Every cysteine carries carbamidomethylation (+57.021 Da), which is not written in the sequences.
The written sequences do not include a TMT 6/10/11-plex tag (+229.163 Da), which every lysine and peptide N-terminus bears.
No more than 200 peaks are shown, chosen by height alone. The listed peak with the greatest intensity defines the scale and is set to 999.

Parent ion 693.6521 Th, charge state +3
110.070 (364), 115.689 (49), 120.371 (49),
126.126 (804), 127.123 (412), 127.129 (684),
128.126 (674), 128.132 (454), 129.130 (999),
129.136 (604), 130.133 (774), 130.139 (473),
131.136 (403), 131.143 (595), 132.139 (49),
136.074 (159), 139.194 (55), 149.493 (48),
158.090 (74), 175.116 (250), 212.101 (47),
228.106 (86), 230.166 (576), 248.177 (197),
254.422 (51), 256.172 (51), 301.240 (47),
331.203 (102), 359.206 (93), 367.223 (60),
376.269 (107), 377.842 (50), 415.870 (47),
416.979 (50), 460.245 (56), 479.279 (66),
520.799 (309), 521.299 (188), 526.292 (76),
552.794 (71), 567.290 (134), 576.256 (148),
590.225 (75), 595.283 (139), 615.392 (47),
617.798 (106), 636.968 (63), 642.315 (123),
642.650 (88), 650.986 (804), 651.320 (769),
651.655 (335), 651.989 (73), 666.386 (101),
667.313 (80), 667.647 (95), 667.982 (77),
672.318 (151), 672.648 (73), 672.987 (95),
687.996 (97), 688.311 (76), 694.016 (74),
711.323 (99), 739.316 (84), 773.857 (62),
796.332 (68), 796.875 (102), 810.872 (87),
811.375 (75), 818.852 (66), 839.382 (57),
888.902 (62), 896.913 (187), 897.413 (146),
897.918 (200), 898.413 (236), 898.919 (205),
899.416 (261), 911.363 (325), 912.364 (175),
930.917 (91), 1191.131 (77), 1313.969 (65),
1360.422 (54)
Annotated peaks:
m/z 175.12: y1 +R
m/z 331.20: y3 +GV
m/z 460.25: y4 +E
m/z 642.32: y9^2
m/z 359.21: b1 +E
m/z 576.26: b3 +GC
m/z 739.32: b4 +Y
m/z 796.33: b5 +G
m/z 911.36: b6 +D
m/z 158.09: y1-17
m/z 256.17: y2-18
m/z 711.32: a4
m/z 672.32: prec-64^3
m/z 136.07: imm(Y)
m/z 230.17: cleaved tag
m/z 126.13: reporter
m/z 127.12: reporter
m/z 127.13: reporter
m/z 128.13: reporter
m/z 128.13: reporter
m/z 129.13: reporter
m/z 129.14: reporter
m/z 130.13: reporter
m/z 130.14: reporter
m/z 131.14: reporter
m/z 131.14: reporter
m/z 132.14: reporter 13C
m/z 672.65: prec-64^3 13C
m/z 672.99: prec-64^3 13C2
m/z 912.36: b6 13C
Call: EGCYGDM[Oxidation]M[Oxidation]GKEGVR (confidence 99%)
PTMs: oxidation on M7 and oxidation on M8; Monoisotopic mass: 2077.9637 Da; Explained intensity: 57%; Bonds covered: 8 of 13; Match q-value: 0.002; Source protein: Versican core protein (Vcan, Q62059); Protein positions: 215-228; Neutral mass: 2077.934 Da; Order taken from the database: G2-C3, M7-K10, G12-V13

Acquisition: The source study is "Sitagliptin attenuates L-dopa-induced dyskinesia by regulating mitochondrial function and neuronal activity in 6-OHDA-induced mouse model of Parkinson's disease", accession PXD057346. The biological source of the sample is Mus musculus. Experimental condition: run type: fraction series; material: striatum; mixed conditions: vehicle + L-dopa and sitagliptin + L-dopa; fraction: fraction 01. Peptides were generated by digestion with trypsin. Acquired on Orbitrap Exploris 240 with HCD.